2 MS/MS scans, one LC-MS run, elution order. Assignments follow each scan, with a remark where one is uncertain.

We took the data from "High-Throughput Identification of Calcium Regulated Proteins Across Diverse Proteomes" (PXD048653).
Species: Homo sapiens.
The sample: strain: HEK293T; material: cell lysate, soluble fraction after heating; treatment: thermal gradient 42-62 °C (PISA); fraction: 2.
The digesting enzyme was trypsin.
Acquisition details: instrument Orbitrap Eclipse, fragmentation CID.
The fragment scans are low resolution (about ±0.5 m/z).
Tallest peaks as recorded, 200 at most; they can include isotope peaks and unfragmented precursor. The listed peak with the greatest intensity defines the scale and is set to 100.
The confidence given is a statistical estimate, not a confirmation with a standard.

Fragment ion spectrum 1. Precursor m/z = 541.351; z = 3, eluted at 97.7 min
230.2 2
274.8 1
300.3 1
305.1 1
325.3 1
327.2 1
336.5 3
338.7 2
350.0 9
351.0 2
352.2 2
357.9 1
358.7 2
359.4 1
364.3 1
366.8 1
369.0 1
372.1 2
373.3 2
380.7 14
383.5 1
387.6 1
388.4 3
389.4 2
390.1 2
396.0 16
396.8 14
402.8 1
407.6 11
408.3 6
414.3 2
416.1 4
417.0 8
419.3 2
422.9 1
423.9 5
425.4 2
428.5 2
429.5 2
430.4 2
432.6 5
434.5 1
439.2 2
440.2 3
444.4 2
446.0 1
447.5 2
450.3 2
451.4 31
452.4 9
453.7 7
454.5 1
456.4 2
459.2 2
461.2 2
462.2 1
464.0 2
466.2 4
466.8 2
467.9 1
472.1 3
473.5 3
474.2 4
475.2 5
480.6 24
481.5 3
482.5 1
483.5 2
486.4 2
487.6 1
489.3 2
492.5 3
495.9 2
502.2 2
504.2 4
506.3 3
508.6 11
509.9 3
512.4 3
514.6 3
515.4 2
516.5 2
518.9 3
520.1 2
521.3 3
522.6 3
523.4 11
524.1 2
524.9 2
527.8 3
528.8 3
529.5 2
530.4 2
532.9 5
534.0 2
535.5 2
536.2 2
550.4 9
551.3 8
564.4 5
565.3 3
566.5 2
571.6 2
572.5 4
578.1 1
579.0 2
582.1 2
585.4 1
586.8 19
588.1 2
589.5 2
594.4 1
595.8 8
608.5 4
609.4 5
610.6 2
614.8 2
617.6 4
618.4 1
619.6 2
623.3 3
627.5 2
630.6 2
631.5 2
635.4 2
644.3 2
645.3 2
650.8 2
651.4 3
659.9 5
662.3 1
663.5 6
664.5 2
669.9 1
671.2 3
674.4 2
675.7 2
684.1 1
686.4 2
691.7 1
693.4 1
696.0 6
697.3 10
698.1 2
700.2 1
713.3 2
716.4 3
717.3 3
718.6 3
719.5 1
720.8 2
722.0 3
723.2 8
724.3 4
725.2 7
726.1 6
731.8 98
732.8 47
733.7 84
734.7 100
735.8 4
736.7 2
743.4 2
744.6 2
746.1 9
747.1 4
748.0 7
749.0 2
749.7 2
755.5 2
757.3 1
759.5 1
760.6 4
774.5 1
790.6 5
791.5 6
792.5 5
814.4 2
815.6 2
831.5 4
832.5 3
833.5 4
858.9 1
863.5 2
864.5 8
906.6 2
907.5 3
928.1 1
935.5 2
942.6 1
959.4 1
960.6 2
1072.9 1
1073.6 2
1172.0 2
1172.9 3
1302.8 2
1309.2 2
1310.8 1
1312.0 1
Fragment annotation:
- 451.4: y1
- 550.4: y2
- 663.5: y3
- 791.5: y4
- 396.0: y4++
- 760.6: b3
- 380.7: b3++
- 831.5: b4
- 480.6: b5++
- 586.8: b7++
- 452.4: y1 M+1
- 664.5: y3 M+1
Suggested sequence: [TMTpro]-RWLAQLVK[TMTpro]
Estimated probability: 50%
Competing matches: n/a

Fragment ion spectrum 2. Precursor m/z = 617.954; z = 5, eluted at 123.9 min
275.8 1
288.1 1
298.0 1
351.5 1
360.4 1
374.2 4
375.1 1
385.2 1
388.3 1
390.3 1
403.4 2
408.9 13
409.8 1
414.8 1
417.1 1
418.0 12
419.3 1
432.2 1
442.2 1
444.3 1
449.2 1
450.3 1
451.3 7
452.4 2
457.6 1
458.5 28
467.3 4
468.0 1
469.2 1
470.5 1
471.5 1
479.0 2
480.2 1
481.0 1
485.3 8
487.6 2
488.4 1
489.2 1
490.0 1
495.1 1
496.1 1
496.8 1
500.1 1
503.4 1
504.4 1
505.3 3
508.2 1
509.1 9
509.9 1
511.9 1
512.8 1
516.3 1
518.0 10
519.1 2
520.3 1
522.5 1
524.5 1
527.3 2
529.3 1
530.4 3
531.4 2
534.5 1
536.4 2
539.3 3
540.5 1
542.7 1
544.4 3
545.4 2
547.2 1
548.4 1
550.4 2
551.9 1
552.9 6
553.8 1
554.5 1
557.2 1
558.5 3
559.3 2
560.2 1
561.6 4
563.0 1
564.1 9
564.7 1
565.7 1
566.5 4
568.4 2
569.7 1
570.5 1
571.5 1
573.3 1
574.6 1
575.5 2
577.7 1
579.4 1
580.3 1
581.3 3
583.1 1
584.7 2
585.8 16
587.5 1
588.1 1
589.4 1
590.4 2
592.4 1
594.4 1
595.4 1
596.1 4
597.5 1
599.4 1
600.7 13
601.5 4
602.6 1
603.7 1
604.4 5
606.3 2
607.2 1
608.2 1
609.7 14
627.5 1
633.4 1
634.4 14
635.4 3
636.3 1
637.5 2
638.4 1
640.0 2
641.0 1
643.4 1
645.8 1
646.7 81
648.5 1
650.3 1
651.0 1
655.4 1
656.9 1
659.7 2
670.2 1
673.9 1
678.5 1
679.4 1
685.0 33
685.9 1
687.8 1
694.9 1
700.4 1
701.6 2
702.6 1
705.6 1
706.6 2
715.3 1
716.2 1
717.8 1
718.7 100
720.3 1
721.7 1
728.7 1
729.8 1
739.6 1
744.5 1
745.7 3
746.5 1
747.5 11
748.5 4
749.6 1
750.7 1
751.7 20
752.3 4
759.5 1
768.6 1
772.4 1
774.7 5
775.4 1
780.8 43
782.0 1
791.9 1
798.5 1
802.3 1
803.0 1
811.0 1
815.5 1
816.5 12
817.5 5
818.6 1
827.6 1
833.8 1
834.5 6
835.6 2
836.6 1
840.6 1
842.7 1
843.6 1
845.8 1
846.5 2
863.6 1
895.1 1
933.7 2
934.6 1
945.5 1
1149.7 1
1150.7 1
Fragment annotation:
- 451.3: y1
- 558.5: y7++
- 646.7: y11+++
- 685.0: y12+++
- 718.7: y13+++
- 751.7: y14+++
- 780.8: y15+++
- 634.4: b3
- 747.5: b4
- 834.5: b5
- 418.0: b5++
- 518.0: b7++
- 816.5: b5-H2O
- 452.4: y1 M+1
- 635.4: b3 M+1
- 748.5: b4 M+1
- 817.5: b5-H2O M+1
- 835.6: b5 M+1
Suggested sequence: [TMTpro]-LTDISVTDPEK[TMTpro]YPHMLSVK[TMTpro]
Estimated probability: 95%
Competing matches: n/a